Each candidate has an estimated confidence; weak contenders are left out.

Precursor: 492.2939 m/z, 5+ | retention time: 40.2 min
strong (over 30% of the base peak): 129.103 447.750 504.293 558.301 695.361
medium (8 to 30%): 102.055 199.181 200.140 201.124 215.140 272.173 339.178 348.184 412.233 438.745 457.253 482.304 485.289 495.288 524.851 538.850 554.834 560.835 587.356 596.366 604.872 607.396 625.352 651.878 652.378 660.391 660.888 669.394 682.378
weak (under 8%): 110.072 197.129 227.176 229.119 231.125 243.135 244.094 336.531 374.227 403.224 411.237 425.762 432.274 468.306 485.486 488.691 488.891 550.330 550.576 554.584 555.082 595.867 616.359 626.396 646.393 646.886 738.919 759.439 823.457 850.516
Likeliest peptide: EILRIKDILNELLAKHTGQPR [0.99]
Formula: C109H189N33O31; Theoretical neutral mass: 2456.4227 Da; Precursor error: +4.2 ppm; Matched intensity: 77%; Bond coverage: 12 of 20; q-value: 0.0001; Source protein: ATP-dependent Clp protease proteolytic subunit (clpP, A0A1M6IYQ1); Precursor neutral mass: 2456.433 Da; Order not shown by the fragments: E1-I2, L3-I8, G18-Q19, P20-R21
Peak annotations: 272.17 -> y2 | 457.25 -> y4 | 558.30 -> y5 | 695.36 -> y6 | 348.18 -> y6^2 | 823.46 -> y7 | 412.23 -> y7^2 | 447.75 -> y8^2 | 504.29 -> y9^2 | 336.53 -> y9^3 | 560.84 -> y10^2 | 374.23 -> y10^3 | 625.35 -> y11^2 | 682.38 -> y12^2 | 738.92 -> y13^2 | 243.14 -> b2 | 604.87 -> b10^2 | 669.39 -> b11^2 | 339.18 -> y6-H2O^2 | 403.22 -> y7-H2O^2 | 438.75 -> y8-H2O^2 | 607.40 -> b5-H2O | 850.52 -> b7-H2O | 425.76 -> b7-H2O^2 | 482.30 -> b8-H2O^2 | 538.85 -> b9-H2O^2 | 595.87 -> b10-H2O^2 | 596.37 -> b10-NH3^2 | 660.39 -> b11-H2O^2 | 660.89 -> b11-NH3^2 | 102.06 -> a1 | 215.14 -> a2 | 488.69 -> prec-H2O^5 | 488.89 -> prec-NH3^5 | 199.18 -> IL-CO internal | 200.14 -> AK internal | 201.12 -> DI-CO internal | 227.18 -> IL internal | 229.12 -> DI internal | 244.09 -> NE internal | 110.07 -> imm. H

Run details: The origin of the sample is Desulfofundulus sp. TPOSR. Recorded for this sample: strain: TPOSR (DSM 110707); genome: GCF_011393055.1; material: cells; treatment: lactate (20 mM) as electron donor; time: mid-exponential phase. Proteolytic enzyme: trypsin. Spectra were recorded on Orbitrap Exploris 480 using HCD fragmentation.